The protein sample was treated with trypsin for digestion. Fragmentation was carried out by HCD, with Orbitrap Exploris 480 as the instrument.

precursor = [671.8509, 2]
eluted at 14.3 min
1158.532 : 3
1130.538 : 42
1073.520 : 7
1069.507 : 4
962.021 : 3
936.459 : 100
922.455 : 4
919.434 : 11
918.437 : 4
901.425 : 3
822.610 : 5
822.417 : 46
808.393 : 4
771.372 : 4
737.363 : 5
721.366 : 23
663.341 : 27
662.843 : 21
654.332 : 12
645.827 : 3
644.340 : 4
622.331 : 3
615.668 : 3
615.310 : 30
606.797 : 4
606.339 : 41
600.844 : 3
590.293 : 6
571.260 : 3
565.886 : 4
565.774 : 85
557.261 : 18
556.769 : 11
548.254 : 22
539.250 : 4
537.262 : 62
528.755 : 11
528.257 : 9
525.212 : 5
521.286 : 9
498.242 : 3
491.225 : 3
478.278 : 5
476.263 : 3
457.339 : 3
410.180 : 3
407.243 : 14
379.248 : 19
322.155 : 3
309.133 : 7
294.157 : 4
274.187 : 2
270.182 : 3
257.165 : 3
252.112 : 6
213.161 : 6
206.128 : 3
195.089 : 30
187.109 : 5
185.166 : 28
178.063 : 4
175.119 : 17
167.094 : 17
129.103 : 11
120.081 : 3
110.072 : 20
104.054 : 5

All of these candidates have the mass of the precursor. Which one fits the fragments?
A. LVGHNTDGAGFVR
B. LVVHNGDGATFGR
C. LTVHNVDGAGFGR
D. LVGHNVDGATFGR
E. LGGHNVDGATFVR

A, peptide LVGHNTDGAGFVR. In terms of matched b and y ions, the counts are 19 for A, 5 for B, 2 for C, 12 for D and 5 for E.

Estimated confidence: high
Ions assigned: 936.459 y9, 565.774 y11²⁺, 537.262 y10²⁺, 822.417 y8, 1130.538 y11, 606.339 y6, 615.310 y12²⁺, 195.089 internal-GH, 185.166 a2, 663.341 parent-NH3²⁺, 721.366 y7, 662.843 parent-H2O²⁺, 110.072 Imm-H, 379.248 a4, 557.261 y11-NH3²⁺, 167.094 internal-GH-CO, 175.119 y1, 407.243 b4, 919.434 y9-NH3, 556.769 y11-H2O²⁺, 528.755 y10-NH3²⁺, 521.286 b5, 528.257 y10-H2O²⁺, 309.133 internal-GHN, 1073.520 y10, 252.112 internal-HN, 213.161 b2, 478.278 y4, 737.363 b7, 294.157 internal-VGH, 1069.507 b11, 606.797 y12-NH3²⁺, 410.180 internal-GHNT, 622.331 b6, 257.165 y2-NH3, 120.081 Imm-F, 270.182 b3, 274.187 y2